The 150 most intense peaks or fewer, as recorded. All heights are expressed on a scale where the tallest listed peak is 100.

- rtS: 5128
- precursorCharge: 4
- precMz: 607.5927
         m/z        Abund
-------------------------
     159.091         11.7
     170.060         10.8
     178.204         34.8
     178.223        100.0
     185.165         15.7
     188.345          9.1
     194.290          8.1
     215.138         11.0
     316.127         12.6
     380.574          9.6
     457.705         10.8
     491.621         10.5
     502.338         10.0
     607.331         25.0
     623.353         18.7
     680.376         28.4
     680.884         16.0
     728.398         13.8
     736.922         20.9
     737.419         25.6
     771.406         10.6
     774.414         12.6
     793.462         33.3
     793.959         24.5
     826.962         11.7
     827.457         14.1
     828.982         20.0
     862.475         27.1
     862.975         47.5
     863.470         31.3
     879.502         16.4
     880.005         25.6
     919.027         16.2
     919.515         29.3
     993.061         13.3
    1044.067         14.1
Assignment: WELIQTALLNK(gg)FTRPQNLK (confidence 50%); alternatively WELIQTALLNKFTRPQNLK(gg) (confidence 40%)
These differ only in where the modification sits.
Source protein: Poly(ADP-ribose) glycohydrolase (PARG, Q86W56)
Taxon: Homo sapiens
Peak identities for the first candidate: 159.091 imm W; 316.127 b2; 491.621 y11^3+; 623.353 y9^2+; 680.376 y10^2+; 680.884 y10^2+ isotope; 728.398 y11-17^2+; 736.922 y11^2+; 737.419 y11^2+ isotope; 771.406 b6; 793.462 y12^2+; 793.959 y12^2+ isotope; 828.982 y13^2+; 879.502 y14^2+; 880.005 y14^2+ isotope

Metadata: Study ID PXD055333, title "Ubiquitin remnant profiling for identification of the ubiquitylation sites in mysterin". In terms of species, the sample is from Homo sapiens. Sample details: strain: HEK293T; material: cells; genotype: mysterin ATPase mutant (K2426A/K2775A) overexpression; extract: K-ε-GG ubiquitin remnant peptide enrichment. The proteins were cleaved with trypsin. Peptides were fragmented with HCD and the spectra were recorded on Orbitrap Fusion Lumos.